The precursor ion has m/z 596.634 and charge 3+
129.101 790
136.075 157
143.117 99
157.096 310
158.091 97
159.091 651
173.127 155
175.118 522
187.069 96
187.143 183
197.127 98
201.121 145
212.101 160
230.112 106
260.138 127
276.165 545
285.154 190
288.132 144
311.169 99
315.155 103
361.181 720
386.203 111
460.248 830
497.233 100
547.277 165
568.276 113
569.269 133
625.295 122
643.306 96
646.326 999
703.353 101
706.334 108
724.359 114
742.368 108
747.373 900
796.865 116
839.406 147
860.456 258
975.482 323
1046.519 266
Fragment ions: 175.12 = y1+ +R | 361.18 = y3+ +GE | 460.25 = y4+ +V | 646.33 = y5+ +W | 747.37 = y6+ +T | 860.46 = y7+ +L | 975.48 = y8+ +D | 1046.52 = y9+ +A | 157.10 = b2+ +GV | 285.15 = b3+ +Q | 386.20 = b4+ +T | 643.31 = b7+ +EAG | 742.37 = b8+ +V | 158.09 = y1-NH3+ | 315.16 = y5-NH3++ | 497.23 = b5-H2O+ | 625.30 = b7-H2O+ | 724.36 = b8-H2O+ | 129.10 = a2+ | 187.07 = internal AD | 212.10 = internal QT-H2O | 230.11 = internal QT | 260.14 = internal TW-CO | 288.13 = internal TW | 159.09 = immonium W
Leading candidate: GVQTEAGVADLTWVGER [99%]
PTMs: none | Theoretical neutral mass: 1786.8850 Da | Cleavages seen: 12 of 16 | Protein: Methylosome protein WDR77 (WDR77, Q9BQA1) | Protein positions: 76-92 | Precursor neutral mass: 1786.880 Da | Residues whose order the peaks leave open: G1-V2, E5-G7, G15-E16

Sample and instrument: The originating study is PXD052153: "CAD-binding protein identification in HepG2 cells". The sample was prepared from Homo sapiens. The proteins were cleaved with trypsin. The spectra come from Q Exactive, and fragmentation was by HCD.